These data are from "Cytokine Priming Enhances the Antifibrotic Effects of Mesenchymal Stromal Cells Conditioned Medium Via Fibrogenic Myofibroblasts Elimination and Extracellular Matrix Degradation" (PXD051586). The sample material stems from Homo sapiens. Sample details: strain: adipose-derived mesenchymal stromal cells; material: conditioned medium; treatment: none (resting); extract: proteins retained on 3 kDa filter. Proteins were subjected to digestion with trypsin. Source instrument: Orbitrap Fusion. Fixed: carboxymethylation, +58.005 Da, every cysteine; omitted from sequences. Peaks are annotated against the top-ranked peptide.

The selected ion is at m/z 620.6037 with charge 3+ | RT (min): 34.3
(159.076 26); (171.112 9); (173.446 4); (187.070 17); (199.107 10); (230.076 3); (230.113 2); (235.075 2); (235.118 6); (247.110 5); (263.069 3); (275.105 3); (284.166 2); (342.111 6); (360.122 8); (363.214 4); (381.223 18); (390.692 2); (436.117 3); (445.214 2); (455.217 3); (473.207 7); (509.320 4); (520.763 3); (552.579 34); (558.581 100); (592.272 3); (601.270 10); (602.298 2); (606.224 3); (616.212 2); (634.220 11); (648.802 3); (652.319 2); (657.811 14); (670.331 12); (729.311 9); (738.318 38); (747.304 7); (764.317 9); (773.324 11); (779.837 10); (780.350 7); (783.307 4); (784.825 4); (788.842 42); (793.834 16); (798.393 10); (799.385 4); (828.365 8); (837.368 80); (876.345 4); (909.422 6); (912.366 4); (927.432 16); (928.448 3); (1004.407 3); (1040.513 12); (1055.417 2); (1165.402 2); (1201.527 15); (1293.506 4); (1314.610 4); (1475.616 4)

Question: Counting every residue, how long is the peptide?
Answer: 15 residues long.

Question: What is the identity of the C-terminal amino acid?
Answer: K (lysine).

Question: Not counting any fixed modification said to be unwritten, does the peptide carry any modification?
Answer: The answer is no.

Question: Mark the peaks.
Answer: y2 +HK 284.166, y3 +P 381.223, y4 +K 509.320, y5 +C 670.331, y6 +Q 798.393, y7 +E 927.432, y8 +I 1040.513, y8 2+ 520.763, y9 +C 1201.527, y9 2+ 601.270, y10 +L 1314.610, y10 2+ 657.811, y11 +C 1475.616, y11 2+ 738.318, y12 2+ +T 788.842, y13 2+ +P 837.368, y13 3+ 558.581, b2 +GE 187.070, y3-H2O 363.214, y7-H2O 909.422, y7-H2O 2+ 455.217, y9-H2O 2+ 592.272, y10-H2O 2+ 648.802, y11-H2O 2+ 729.311, y12-H2O 2+ 779.837, y13-H2O 2+ 828.365, a2 159.076, int PT-CO 171.112, int PT 199.107, int TC-CO 235.075, int PH 235.118, int CL-CO 247.110, int TC 263.069, int CL 275.105, int PTC-H2O 342.111, int PTC 360.122, int CLC 436.117, int PTCL 473.207, int PTCLC 634.220, int PTCLCI 747.304

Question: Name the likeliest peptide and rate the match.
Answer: GEPTCLCIEQCKPHK
Confidence: almost certain, 99%
Could also be: none